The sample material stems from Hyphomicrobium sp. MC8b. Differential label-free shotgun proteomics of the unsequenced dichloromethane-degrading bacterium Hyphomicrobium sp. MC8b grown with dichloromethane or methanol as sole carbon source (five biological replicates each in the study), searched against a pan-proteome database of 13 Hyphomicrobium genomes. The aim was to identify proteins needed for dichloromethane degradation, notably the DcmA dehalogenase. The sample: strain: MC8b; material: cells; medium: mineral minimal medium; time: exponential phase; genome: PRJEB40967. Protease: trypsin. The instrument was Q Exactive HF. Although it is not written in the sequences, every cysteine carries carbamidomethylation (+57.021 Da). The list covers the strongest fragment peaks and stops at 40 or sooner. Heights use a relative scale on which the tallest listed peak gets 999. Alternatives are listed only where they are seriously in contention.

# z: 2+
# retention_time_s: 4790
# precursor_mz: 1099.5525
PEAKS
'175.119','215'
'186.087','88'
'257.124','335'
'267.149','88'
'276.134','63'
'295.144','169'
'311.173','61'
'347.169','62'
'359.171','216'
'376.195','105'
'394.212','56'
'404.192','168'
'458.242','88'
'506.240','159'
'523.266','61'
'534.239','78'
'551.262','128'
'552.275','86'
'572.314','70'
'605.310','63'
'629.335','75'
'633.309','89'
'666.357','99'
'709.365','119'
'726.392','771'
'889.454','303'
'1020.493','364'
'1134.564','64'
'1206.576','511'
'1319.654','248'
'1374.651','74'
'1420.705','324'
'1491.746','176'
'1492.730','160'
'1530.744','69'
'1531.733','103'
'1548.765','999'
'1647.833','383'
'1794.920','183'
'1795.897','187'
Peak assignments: y1 175.119, y3 347.169, y5 572.314, y6 629.335, y7 726.392, y8 889.454, y9 1020.493, y10 1206.576, y11 1319.654, y12 1420.705, y13 1491.746, y14 1548.765, y15 1647.833, y16 1794.920, b3 257.124, b4 404.192, b5 551.262, y4-NH3 458.242, y7-NH3 709.365, y14-H2O 1530.744, y14-NH3 1531.733, b5-NH3 534.239, b6-NH3 633.309, a4 376.195, a5 523.266, int GQ 186.087, int FF-CO 267.149, int QF 276.134, int FF 295.144, int FFV 394.212, int PGPKGD 552.275
Call: AGQFFVGATLWMYPGPKGDR
Estimated confidence: 90%
Formula: C103H148N26O26S | Matched intensity: 86% | Bonds covered: 15 of 19 | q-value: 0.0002 | Neutral mass: 2197.090 Da | Order not fixed by the main ion series: A1-Q3, P16-K17, G18-D19